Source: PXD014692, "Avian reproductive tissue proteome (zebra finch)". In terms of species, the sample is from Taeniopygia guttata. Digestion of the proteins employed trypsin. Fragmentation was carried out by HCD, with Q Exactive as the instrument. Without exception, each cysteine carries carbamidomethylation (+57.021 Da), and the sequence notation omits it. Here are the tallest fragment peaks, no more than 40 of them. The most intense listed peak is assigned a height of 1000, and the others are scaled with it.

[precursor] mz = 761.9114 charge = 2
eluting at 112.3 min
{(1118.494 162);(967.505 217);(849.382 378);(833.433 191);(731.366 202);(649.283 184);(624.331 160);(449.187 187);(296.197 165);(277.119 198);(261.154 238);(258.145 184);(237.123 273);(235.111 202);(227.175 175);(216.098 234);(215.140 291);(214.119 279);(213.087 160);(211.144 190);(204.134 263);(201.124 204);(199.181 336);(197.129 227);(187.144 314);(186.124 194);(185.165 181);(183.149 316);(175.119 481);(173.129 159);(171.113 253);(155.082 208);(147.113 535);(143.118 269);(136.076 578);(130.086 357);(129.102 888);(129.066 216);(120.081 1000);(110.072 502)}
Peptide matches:
  LTVNQTELSYLNK (fairly confident, 90%)
Calculated mass: 1521.8039 Da; Mass error: +2.9 ppm; Intensity explained: 34%; Cleavages seen: 5 of 12; Source protein: TRAF-interacting protein with FHA domain-containing protein A (TIFA, H0YU84); Species: Taeniopygia guttata; Residues the ladder does not order: L1-T2, V3-Q5, T6-L8, S9-L11
Matched peaks:
y1-H2O: 129.10
imm(Y): 136.08
y1: 147.11
y1-NH3: 130.09
a2: 187.14
b2: 215.14
y2: 261.15
b2-H2O: 197.13
y8: 967.51
b3-H2O: 296.20
y5: 624.33